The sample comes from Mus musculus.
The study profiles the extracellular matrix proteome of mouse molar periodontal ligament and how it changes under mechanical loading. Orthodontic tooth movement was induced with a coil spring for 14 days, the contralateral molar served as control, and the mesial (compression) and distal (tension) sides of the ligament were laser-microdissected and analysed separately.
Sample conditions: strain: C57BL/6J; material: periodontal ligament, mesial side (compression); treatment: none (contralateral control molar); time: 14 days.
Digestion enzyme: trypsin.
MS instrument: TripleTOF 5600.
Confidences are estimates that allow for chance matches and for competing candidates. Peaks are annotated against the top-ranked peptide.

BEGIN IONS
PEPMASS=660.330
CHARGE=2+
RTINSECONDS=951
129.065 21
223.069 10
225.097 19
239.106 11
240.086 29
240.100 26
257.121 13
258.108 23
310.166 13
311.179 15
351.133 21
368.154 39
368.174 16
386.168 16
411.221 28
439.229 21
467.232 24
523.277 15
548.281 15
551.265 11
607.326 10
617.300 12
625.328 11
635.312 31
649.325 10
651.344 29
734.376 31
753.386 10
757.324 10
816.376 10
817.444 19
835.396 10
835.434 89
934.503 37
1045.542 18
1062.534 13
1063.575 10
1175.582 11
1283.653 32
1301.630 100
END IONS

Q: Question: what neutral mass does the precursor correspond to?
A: M = (m/z − 1.00728) × 2 = 1318.645 Da.

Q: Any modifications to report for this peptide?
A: No.

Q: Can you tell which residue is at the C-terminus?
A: Lysine, i.e. K.

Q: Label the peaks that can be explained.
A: 835.43: y7+, 368.15: b3-H2O+, 934.50: y8+, 635.31: y5+, 734.38: y6+, 411.22: y3+, 240.10: b2-H2O+, 467.23: b4-H2O+, 258.11: b2+, 225.10: internal SH, 1045.54: y9-NH3+, 386.17: b3+, 523.28: y9-NH3++, 548.28: y4+, 617.30: y5-H2O+

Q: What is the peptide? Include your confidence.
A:
1. EQQVTVSHTYK [very strong]

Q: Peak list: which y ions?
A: y3, y4, y5, y6, y7 and y8.

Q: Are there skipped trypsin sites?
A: No missed cleavages.